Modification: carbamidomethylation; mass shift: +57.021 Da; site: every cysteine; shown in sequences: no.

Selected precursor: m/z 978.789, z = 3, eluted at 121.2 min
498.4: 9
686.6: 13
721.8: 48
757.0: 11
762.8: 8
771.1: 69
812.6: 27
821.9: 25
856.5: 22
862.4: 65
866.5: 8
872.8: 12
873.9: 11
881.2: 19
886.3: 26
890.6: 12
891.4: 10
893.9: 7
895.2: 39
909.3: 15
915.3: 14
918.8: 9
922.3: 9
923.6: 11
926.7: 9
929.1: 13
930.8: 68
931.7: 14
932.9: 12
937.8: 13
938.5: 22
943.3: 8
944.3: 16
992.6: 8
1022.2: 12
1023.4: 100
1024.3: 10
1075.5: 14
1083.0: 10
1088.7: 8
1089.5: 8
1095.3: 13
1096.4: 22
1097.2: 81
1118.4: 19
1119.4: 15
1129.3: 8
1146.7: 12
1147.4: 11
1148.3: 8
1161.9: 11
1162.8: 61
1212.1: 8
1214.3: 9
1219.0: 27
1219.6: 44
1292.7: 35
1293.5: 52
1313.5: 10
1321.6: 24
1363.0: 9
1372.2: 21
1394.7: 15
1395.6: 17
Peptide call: DSLEARNSVFHNAVTFANAFMNFGTSS
Match confidence: 0.90
Mods: none | Calculated monoisotopic mass: 2933.3403 Da | Explained intensity: 46% | Bonds covered: 10 of 26 | Protein match: 26S proteasome regulatory subunit rpn2 (rpn2, O74762) | Position in protein: 338-364 | Neutral mass: 2933.345 Da
Assignments:
* 771.1 = b14++
* 812.6 = b15-H2O++
* 821.9 = b15++
* 862.4 = b23+++
* 890.6 = y8
* 895.2 = b16++
* 930.8 = b17++
* 1023.4 = b19++
* 1075.5 = y10
* 1096.4 = b20++
* 1129.3 = y11-NH3
* 1161.9 = b21++
* 1219.0 = b22++
* 1292.7 = b23++
* 1293.5 = y12
* 1321.6 = b24++
* 1394.7 = y13
* 1395.6 = y13 isotope

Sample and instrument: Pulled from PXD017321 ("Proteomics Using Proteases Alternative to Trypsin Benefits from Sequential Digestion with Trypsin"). The specimen is from Schizosaccharomyces pombe OY26. Recorded for this sample: strain: oy26; material: whole cell lysate; extract: in-gel digest with AspN. Digestion of the proteins employed Asp-N. Instrument: LTQ Orbitrap Elite; fragmentation: CID. Fragment m/z values are accurate only to about 0.5.